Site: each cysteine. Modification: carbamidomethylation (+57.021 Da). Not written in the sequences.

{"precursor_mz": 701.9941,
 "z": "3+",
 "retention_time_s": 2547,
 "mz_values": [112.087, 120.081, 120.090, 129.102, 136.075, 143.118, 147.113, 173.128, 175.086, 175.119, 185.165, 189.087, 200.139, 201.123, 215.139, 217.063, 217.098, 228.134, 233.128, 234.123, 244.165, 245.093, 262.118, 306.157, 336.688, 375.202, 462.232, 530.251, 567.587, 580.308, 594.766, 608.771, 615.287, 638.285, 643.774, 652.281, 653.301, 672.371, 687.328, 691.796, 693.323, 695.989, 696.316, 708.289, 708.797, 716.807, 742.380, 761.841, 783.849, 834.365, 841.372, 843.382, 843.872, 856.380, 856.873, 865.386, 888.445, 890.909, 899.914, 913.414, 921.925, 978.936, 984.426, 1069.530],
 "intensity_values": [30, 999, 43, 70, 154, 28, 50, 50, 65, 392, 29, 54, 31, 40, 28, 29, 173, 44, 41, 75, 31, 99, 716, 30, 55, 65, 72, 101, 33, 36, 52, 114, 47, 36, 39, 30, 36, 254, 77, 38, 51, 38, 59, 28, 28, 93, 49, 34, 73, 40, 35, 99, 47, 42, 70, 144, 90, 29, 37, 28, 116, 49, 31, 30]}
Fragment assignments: {"112.09": "imm R-NH3", "120.08": "imm F", "136.08": "imm Y", "175.12": "y1+", "200.14": "int NI-CO", "215.14": "int LT", "228.13": "int NI", "234.12": "a2+", "245.09": "b2-NH3+", "262.12": "b2+", "336.69": "y6++", "375.20": "b3+", "462.23": "y4+", "672.37": "y6+", "691.80": "y13++", "695.99": "precursor-H2O+++", "696.32": "precursor-NH3+++", "783.85": "y15++", "856.38": "y16-H2O++", "856.87": "y16-NH3++", "865.39": "y16++", "888.45": "y8+", "913.41": "y17-NH3++", "921.93": "y17++", "978.94": "y18++"}
Peptide matches:
1. FNIYAINGGVESEPLTGER and a calcium ion in place of two protons (+37.947 Da), position not fixed by the fragments	0.90
Neutral mass: 2102.960 Da

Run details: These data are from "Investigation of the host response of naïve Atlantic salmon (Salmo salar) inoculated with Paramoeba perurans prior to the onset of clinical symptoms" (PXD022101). Species: Salmo salar. Recorded for this sample: material: blood serum. Protease for the digest: trypsin. The instrument in this experiment was Q Exactive; ions were fragmented by HCD.